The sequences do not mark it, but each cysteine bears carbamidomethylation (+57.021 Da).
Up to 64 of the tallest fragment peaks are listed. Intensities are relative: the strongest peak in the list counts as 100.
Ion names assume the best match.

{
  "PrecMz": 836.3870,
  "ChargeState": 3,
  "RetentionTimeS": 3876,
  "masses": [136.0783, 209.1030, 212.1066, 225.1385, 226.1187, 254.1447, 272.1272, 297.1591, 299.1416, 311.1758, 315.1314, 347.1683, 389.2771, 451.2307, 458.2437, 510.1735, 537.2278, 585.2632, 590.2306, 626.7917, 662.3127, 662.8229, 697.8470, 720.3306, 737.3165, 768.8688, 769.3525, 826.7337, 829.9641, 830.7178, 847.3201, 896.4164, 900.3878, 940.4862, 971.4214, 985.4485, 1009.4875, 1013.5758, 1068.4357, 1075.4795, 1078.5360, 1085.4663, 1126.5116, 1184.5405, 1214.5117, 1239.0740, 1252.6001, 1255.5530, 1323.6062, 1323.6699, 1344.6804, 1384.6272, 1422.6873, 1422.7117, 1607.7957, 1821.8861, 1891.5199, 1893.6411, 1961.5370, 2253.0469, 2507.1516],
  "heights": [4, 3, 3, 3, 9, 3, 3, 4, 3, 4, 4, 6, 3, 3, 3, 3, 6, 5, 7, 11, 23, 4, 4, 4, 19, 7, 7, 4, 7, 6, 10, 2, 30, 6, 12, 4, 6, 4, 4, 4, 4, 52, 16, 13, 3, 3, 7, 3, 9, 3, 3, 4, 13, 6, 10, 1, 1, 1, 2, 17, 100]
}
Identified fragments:
347.1683 → y3 +GDR
737.3165 → y6 +FNE
900.3878 → y7 +Y
971.4214 → y8 +A
1085.4663 → y9 +N
1184.5405 → y10 +V
1255.5530 → y11 +A
1384.6272 → y12 +E
896.4164 → b8
1009.4875 → b9 +L
1252.6001 → b11 +NE
626.7917 → b11²⁺
1323.6062 → b12 +A
662.3127 → b12²⁺
1422.6873 → b13 +V
768.8688 → b14²⁺ +N
1607.7957 → b15 +A
1068.4357 → y9-NH3
830.7178 → prec-NH3³⁺
2507.1516 → prec
315.1314 → int NEA
136.0783 → imm. Y
Leading candidate: KLEEHSGDLNEAVNAYFNEGDR (90%)
PTMs: none | Share of listed intensity explained: 65%

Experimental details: Conditions of this sample: organism: Hordeum vulgare; strain: Golden Promise; material: embryo; extract: phosphopeptide enrichment (HAMMOC, titania). enzyme=trypsin. These spectra were measured on TripleTOF 5600.